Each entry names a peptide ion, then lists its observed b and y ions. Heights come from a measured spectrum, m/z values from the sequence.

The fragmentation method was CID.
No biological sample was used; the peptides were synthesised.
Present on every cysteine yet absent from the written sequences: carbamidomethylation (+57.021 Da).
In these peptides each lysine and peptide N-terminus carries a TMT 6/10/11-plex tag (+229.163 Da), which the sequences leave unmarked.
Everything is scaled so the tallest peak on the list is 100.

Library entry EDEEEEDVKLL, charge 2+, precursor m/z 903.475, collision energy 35
* 359.213;7 [b1]
* 473.295;3 [y6^2]
* 474.240;27 [b2]
* 602.444;12 [y3]
* 603.282;19 [b3]
* 666.858;1 [y9^2]
* 701.512;60 [y4]
* 724.372;2 [y10^2]
* 732.325;14 [b4]
* 781.385;100 [b9^2]
* 816.539;13 [y5]
* 837.927;82 [b10^2]
* 861.368;14 [b5]
* 945.582;9 [y6]
* 990.410;10 [b6]
* 1074.624;11 [y7]
* 1105.437;64 [b7]
* 1203.667;10 [y8]
* 1204.505;19 [b8]
* 1332.710;15 [y9]
* 1447.737;6 [y10]

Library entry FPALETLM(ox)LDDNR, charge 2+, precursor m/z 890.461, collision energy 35
* 289.162;50 [y2]
* 377.239;100 [b1]
* 404.189;33 [y3]
* 545.328;17 [b3]
* 658.413;17 [b4]
* 702.345;33 [y12^2]
* 787.455;50 [b5]
* 993.467;17 [y8]
* 1001.587;33 [b7]
* 1148.622;17 [b8]
* 1376.733;33 [b10]
* 1403.683;100 [y12]
* 1491.760;50 [b11]

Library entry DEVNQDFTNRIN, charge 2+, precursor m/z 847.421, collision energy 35
* 345.197;24 [b1]
* 402.246;1 [y3]
* 474.240;19 [b2]
* 516.289;2 [y4]
* 573.308;15 [b3]
* 617.337;5 [y5]
* 675.326;2 [y11^2]
* 687.351;10 [b4]
* 724.852;93 [b10^2]
* 764.405;63 [y6]
* 781.394;66 [b11^2]
* 815.410;20 [b5]
* 879.432;5 [y7]
* 930.437;100 [b6]
* 1007.490;3 [y8]
* 1077.505;11 [b7]
* 1121.533;9 [y9]
* 1178.553;4 [b8]
* 1220.602;7 [y10]
* 1292.596;3 [b9]
* 1349.644;12 [y11]
* 1448.697;2 [b10]

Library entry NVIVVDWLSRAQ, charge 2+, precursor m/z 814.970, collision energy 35
* 344.213;20 [b1]
* 443.282;25 [b2]
* 461.247;3 [y4]
* 556.366;27 [b3]
* 574.331;4 [y5]
* 643.367;1 [y11^2]
* 655.434;25 [b4]
* 706.417;33 [b10^2]
* 741.935;49 [b11^2]
* 754.502;14 [b5]
* 760.410;100 [y6]
* 869.529;79 [b6]
* 875.437;10 [y7]
* 974.505;15 [y8]
* 1055.609;5 [b7]
* 1073.574;19 [y9]
* 1168.693;4 [b8]
* 1186.658;20 [y10]
* 1255.725;1 [b9]
* 1285.726;7 [y11]
* 1482.863;1 [b11]

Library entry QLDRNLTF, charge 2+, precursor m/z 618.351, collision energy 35
* 267.134;10 [y2]
* 358.229;1 [b1]
* 371.724;100 [b4^2]
* 380.218;4 [y3]
* 428.746;35 [b5^2]
* 471.313;36 [b2]
* 485.288;29 [b6^2]
* 494.261;4 [y4]
* 535.811;79 [b7^2]
* 586.340;9 [b3]
* 742.441;22 [b4]
* 856.484;6 [b5]
* 969.568;13 [b6]
* 1070.616;3 [b7]

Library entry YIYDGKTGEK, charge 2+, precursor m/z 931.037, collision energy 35
* 376.276;10 [y1]
* 393.234;13 [b1]
* 505.318;3 [y2]
* 506.318;13 [b2]
* 539.337;54 [y6^2]
* 562.340;7 [y3]
* 596.851;3 [y7^2]
* 599.847;1 [b6^2]
* 663.387;13 [y4]
* 669.381;7 [b3]
* 678.882;7 [b8^2]
* 734.924;9 [y9^2]
* 743.403;11 [b9^2]
* 784.408;97 [b4]
* 841.429;2 [b5]
* 1020.645;2 [y5]
* 1077.667;100 [y6]
* 1192.694;11 [y7]
* 1198.687;8 [b6]
* 1299.735;3 [b7]
* 1355.757;18 [y8]
* 1356.756;9 [b8]
* 1468.841;11 [y9]
* 1485.799;10 [b9]

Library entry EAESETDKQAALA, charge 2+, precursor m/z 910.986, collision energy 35
* 345.213;3 [y4]
* 359.213;5 [b1]
* 430.250;3 [b2]
* 523.806;2 [y8^2]
* 559.292;11 [b3]
* 588.327;1 [y9^2]
* 646.325;4 [b4]
* 674.853;9 [b8^2]
* 731.883;2 [y12^2]
* 738.883;29 [b9^2]
* 774.401;42 [b10^2]
* 775.367;16 [b5]
* 809.920;100 [b11^2]
* 830.530;24 [y6]
* 866.462;74 [b12^2]
* 876.415;9 [b6]
* 945.557;2 [y7]
* 991.442;30 [b7]
* 1046.604;5 [y8]
* 1175.647;3 [y9]
* 1262.679;6 [y10]
* 1348.700;1 [b8]
* 1391.722;2 [y11]
* 1462.759;3 [y12]

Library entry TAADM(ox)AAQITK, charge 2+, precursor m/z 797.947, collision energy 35
* 331.218;10 [b1]
* 376.276;23 [y1]
* 402.255;11 [b2]
* 473.292;14 [b3]
* 477.323;30 [y2]
* 561.805;2 [y8^2]
* 588.319;100 [b4]
* 590.407;21 [y3]
* 597.323;1 [y9^2]
* 718.466;25 [y4]
* 735.354;15 [b5]
* 806.392;5 [b6]
* 860.540;15 [y6]
* 877.429;12 [b7]
* 1005.487;13 [b8]
* 1007.576;45 [y7]
* 1118.571;16 [b9]
* 1122.603;10 [y8]
* 1193.640;8 [y9]
* 1219.619;9 [b10]
* 1264.677;8 [y10]

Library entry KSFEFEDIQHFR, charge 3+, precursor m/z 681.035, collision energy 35
* 230.127;8 [y3^2]
* 294.156;1 [y4^2]
* 322.187;5 [y2]
* 337.734;3 [b2^2]
* 408.212;1 [y6^2]
* 411.268;5 [b3^2]
* 459.246;4 [y3]
* 472.733;3 [y7^2]
* 475.789;30 [b4^2]
* 546.267;4 [y8^2]
* 549.323;10 [b5^2]
* 587.428;10 [b1]
* 610.788;1 [y9^2]
* 613.845;24 [b6^2]
* 671.358;100 [b7^2]
* 700.389;44 [y5]
* 727.900;8 [b8^2]
* 791.930;31 [b9^2]
* 815.416;8 [y6]
* 821.529;1 [b3]
* 860.459;12 [b10^2]
* 933.993;12 [b11^2]
* 944.458;35 [y7]
* 950.571;3 [b4]
* 1091.527;9 [y8]
* 1097.640;1 [b5]
* 1220.569;3 [y9]
* 1341.709;1 [b7]
* 1367.638;1 [y10]
* 1454.793;2 [b8]
* 1582.852;1 [b9]